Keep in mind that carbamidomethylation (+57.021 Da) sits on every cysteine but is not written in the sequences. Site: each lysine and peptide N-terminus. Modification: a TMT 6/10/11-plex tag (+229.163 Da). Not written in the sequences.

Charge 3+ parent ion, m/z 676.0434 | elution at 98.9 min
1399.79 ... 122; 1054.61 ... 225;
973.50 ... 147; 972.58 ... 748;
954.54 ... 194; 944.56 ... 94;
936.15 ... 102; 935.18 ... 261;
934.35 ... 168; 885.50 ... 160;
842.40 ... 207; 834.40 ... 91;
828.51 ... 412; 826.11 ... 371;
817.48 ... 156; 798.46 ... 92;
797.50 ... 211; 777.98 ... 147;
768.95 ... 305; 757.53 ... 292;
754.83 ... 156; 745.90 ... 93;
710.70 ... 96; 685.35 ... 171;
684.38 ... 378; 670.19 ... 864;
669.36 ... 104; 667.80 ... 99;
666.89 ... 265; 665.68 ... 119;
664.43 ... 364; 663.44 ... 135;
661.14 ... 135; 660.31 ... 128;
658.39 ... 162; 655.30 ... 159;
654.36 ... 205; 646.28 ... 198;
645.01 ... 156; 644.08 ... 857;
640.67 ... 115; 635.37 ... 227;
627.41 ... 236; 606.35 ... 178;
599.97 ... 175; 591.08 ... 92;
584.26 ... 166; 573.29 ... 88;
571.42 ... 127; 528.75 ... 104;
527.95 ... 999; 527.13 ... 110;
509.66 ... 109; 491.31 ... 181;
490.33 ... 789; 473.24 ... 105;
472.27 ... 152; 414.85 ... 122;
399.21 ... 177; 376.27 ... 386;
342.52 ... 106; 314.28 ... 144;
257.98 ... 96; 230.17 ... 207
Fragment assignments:
* 376.27 = y1
* 490.33 = y2
* 627.41 = y3
* 314.28 = y3++
* 684.38 = y4
* 797.50 = y5
* 399.21 = y5++
* 1054.61 = y7
* 527.95 = y7++
* 571.42 = y8++
* 599.97 = y9++
* 635.37 = y10++
* 777.98 = y13++
* 842.40 = y14++
* 472.27 = b2
* 573.29 = b3
* 757.53 = b5
* 828.51 = b6
* 885.50 = b7
* 972.58 = b8
* 1399.79 = b12
* 768.95 = b13++
* 826.11 = b14++
* 954.54 = b8-H2O
* 606.35 = b10-H2O++
* 670.19 = parent-H2O+++
* 491.31 = y2 iso1
* 685.35 = y4 iso1
* 798.46 = y5 iso1
* 973.50 = b8 iso1
Rank 1: IETALAGSPCLGHNK, 0.99
Chemical formula: C82[13C]8H150N22[15N]2O26S
From protein: Unconventional myosin-XIX (MYO19, Q96H55)
Taxon: Homo sapiens
Order not fixed by the main ion series: A4-L5, P9-C10

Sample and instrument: The sample analysed here came from Homo sapiens. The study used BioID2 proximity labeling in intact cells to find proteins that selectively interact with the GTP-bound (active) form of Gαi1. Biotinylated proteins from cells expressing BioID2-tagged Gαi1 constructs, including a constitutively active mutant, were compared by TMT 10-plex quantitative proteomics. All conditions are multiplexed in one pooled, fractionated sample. Peptides were produced with trypsin as the protease. Instrument: Orbitrap Fusion (fragmentation by CID). Low-resolution MS/MS; allow 0.5 m/z on fragment masses.